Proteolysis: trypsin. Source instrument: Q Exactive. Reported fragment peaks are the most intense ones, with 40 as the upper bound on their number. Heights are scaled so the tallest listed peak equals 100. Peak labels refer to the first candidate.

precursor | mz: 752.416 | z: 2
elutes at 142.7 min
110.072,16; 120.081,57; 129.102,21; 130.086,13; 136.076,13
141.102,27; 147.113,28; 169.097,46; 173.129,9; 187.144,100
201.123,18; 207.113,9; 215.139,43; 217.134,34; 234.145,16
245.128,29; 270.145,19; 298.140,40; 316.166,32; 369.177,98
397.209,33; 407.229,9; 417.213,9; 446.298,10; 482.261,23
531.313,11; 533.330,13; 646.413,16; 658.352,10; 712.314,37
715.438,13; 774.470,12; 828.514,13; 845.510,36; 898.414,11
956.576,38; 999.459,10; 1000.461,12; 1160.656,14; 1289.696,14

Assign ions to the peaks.
187.14: a2
215.14: b2
845.51: y8
147.11: y1
129.10: y1-H2O
646.41: y6
1160.66: y11
1289.70: y12
533.33: y5
130.09: y1-NH3
774.47: y7
446.30: y4

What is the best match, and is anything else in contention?
1. TLEDSLAQLSSLVK - 99%
Probably mixed in: LSSFIGAIAIGDLVK [z=2] - b2 201.12, y5 531.31, y7 715.44, y8 828.51, y10 956.58